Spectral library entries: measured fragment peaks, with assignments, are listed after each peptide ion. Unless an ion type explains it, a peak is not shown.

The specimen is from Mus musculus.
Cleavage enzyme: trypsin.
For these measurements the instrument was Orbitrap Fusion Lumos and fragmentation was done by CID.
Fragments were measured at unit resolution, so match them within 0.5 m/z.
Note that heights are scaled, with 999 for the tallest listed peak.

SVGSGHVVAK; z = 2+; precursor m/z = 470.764
<peaks>
MZ=754.55|INT=999 "y8"
MZ=461.66|INT=836 "precursor-H2O++"
MZ=377.90|INT=835 "y8++"
MZ=159.15|INT=235 "a2"
MZ=427.38|INT=148 "y9++"
MZ=187.19|INT=144 "b2"
MZ=755.48|INT=144 "y8 isotope"
MZ=723.52|INT=114 "b8"
MZ=794.47|INT=114 "b9"
MZ=697.63|INT=103 "y7"
MZ=317.23|INT=89 "y3"
MZ=610.49|INT=89 "y6"
MZ=244.22|INT=88 "b3"
MZ=624.38|INT=65 "b7"
MZ=416.36|INT=62 "y4"
MZ=218.25|INT=61 "y2"
MZ=553.43|INT=57 "y5"
</peaks>
Est. probability: 99%

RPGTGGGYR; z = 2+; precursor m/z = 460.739
<peaks>
MZ=451.83|INT=999 "precursor-H2O++"
MZ=764.53|INT=245 "y8"
MZ=746.47|INT=113 "b8"
MZ=226.24|INT=64 "a2"
MZ=765.55|INT=62 "y8 isotope"
MZ=667.43|INT=62 "y7"
MZ=583.37|INT=52 "b7"
MZ=175.17|INT=39 "y1"
MZ=254.21|INT=35 "b2"
</peaks>
Est. probability: 90%